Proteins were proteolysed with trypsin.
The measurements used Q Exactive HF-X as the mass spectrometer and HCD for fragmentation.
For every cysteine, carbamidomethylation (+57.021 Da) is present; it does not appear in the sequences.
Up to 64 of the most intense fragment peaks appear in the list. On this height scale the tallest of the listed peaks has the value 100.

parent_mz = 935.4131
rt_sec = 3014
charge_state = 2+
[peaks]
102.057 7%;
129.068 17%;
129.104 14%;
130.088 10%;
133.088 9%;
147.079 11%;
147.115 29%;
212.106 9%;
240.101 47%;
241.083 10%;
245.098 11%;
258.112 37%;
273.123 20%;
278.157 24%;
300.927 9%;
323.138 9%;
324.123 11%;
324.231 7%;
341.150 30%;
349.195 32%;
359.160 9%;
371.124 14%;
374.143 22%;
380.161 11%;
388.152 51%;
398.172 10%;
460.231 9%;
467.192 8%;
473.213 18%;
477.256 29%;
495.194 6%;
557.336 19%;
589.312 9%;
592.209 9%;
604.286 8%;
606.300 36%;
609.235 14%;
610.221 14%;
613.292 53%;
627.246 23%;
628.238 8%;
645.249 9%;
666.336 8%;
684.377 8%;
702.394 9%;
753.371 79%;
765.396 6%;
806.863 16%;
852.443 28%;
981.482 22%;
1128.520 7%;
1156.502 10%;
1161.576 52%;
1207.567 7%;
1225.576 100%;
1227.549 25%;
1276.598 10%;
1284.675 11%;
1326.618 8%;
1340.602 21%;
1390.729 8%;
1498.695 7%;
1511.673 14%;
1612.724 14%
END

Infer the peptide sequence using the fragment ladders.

Neutral mass 1868.812 Da (precursor m/z 935.4131, 2+).

y ions: C-terminus first, starting mass water plus a proton (19.018):
y1 147.115: +128.097 = K
y2 278.157: +131.042 = M
y3 349.195: +71.038 = A
y4 477.256: +128.061 = Q
y5 606.300: +129.044 = E
y6 753.371: +147.071 = F
y7 852.443: +99.072 = V
y8 981.482: +129.039 = E
y9 1128.520: +147.038 = M(+15.99)
y10 1225.576: +97.056 = P
y11 1340.602: +115.026 = D
y13 1511.673: +171.071 = tentatively G + N, order unknown
y14 1612.724: +101.051 = T
MH+ minus the last y ion: 257.09 = tentatively C(+57.02) + P, or E + Q, order unknown

b series, read from the N-terminus, beginning at a proton (1.007):
b2 258.112: +257.105 = tentatively A + W, or E + Q, order unknown
b3 359.160: +101.048 = T

Combined: [gap 257.105]T[gap 171.071]DPM(+15.99)EVFEQAMK. These steps give only the mass of each gap.

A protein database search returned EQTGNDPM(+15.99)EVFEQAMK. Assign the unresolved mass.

257.105 = EQ (calculated 257.101)
171.071 = GN (calculated 171.064)
Peptide mass: 1868.792 Da (calculated).

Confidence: 99%
Labelled peaks:
mz,ion
102.06,a1
129.10,y1-H2O
130.09,y1-NH3
147.12,y1
240.10,b2-H2O
241.08,b2-NH3
245.10,internal PM(+15.99)
258.11,b2
273.12,internal TGN
278.16,y2
341.15,b3-H2O
349.20,y3
359.16,b3
374.14,internal PM(+15.99)E
388.15,internal TGND
398.17,b4-H2O
460.23,y4-NH3
473.21,internal PM(+15.99)EV
477.26,y4
604.29,y10-H2O++
606.30,y5
613.29,y10++
627.25,b6-H2O
753.37,y6
806.86,y14++
852.44,y7
981.48,y8
1128.52,y9
1161.58,y10-CH4SO
1207.57,y10-H2O
1225.58,y10
1276.60,y11-CH4SO
1340.60,y11
1511.67,y13
1612.72,y14